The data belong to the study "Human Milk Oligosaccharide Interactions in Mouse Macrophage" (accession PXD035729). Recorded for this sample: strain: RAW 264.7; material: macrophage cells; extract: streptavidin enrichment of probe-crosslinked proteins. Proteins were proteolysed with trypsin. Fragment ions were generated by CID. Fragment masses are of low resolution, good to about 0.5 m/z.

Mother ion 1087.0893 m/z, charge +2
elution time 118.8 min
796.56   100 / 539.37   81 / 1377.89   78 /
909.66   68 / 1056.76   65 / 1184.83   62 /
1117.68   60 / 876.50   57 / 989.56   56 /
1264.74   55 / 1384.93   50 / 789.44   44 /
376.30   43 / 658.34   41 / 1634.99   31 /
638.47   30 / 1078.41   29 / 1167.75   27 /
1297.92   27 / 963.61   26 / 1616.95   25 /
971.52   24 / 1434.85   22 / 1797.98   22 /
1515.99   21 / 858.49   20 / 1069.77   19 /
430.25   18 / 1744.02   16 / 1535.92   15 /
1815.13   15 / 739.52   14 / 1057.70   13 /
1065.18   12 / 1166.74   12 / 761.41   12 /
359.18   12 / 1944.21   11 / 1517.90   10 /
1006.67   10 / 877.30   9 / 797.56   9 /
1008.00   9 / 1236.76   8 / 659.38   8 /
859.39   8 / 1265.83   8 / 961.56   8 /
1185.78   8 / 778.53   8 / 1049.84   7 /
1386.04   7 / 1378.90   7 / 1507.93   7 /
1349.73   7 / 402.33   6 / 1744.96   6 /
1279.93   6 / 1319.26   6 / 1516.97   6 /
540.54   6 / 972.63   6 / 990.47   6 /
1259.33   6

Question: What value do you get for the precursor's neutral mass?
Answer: 2172.164 Da, calculated as (m/z − 1.00728) × 2.

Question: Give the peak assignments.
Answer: y1 (376.30), y2 (539.37), y3 (638.47), y4 (739.52), y5 (796.56), y6 (909.66), y7 (1056.76), y8 (1184.83), y9 (1297.92), y10 (1384.93), y11 (1515.99), y14 (1744.02), y15 (1815.13), b1 (359.18), b2 (430.25), b5 (658.34), b6 (789.44), b7 (876.50), b8 (989.56), b9 (1117.68), b10 (1264.74), b11 (1377.89), b12 (1434.85), b13 (1535.92), b14 (1634.99), b15 (1797.98), y5-18 (778.53), y8-18 (1166.74), y8-17 (1167.75), y9-18 (1279.93), b7-18 (858.49), b8-18 (971.52), b13-18 (1517.90), b14-18 (1616.95), a2 (402.33), a6 (761.41), a8 (961.56), a10 (1236.76), a11 (1349.73), a13 (1507.93), p-18^2 (1078.41), y2 iso1 (540.54), b5 iso1 (659.38), y5 iso1 (797.56), b7 iso1 (877.30), b8 iso1 (990.47), y7 iso1 (1057.70), y8 iso1 (1185.78), b10 iso1 (1265.83), b11 iso1 (1378.90), y10 iso1 (1386.04), y11 iso1 (1516.97), y14 iso1 (1744.96)

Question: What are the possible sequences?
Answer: [TMT6plex]-EAGGNMSIQFLGTVYK[TMT6plex] (confident, 99%)

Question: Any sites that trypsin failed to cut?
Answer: Missed cleavages: none.

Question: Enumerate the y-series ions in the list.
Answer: y1, y2, y3, y4, y5, y6, y7, y8, y9, y10, y11, y14 and y15.

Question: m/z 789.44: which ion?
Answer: The peak at m/z 789.44 is the ion b6, which here means the first 6 residues (EAGGNM), charge 1+.